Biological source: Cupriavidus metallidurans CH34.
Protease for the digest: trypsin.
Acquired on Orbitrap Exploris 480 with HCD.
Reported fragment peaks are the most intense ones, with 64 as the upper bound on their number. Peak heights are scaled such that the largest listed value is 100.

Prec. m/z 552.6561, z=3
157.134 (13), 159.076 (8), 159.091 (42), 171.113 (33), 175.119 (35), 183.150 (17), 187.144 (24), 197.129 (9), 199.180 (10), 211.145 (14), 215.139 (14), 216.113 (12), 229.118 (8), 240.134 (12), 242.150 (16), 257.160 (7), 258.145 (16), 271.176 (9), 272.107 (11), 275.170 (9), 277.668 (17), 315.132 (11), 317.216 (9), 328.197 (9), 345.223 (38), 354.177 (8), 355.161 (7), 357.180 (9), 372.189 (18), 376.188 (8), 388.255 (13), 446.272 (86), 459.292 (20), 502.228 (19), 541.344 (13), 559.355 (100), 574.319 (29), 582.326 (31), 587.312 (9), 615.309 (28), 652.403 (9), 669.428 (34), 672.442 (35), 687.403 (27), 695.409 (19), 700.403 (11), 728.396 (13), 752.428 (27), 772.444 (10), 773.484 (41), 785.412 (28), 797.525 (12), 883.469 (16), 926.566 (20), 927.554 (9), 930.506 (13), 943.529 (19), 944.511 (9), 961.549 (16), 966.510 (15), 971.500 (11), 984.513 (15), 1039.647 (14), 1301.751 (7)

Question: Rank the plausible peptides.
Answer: KDQPIIGMTLLTGLR
Match probability: 0.95

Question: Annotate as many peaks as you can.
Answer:
internal-TG 159.076
internal-IG 171.113
y1 175.119
internal-PI-CO 183.150
internal-TL-CO 187.144
internal-TL-H2O 197.129
internal-PI 211.145
internal-TL 215.139
y2-NH3 271.176
y3-NH3 328.197
y3 345.223
b3-H2O 354.177
b3-NH3 355.161
b3 372.189
y4 446.272
y5-H2O 541.344
y5 559.355
b5 582.326
y6 672.442
b6 695.409
b7 752.428
y7 773.484
b8 883.469
y9-H2O 943.529
y9-NH3 944.511
y9 961.549
b9-H2O 966.510
b9 984.513
Further peaks fit a co-eluting peptide: TRDELLGWIDAAGLK, charge 3, m/z 553.30; its peaks: y3 317.216, y4 388.255, y5 459.292, b4 502.228, y6 574.319, b5 615.309, y7 687.403, b6 728.396, b7 785.412, y9 930.506, b8 971.500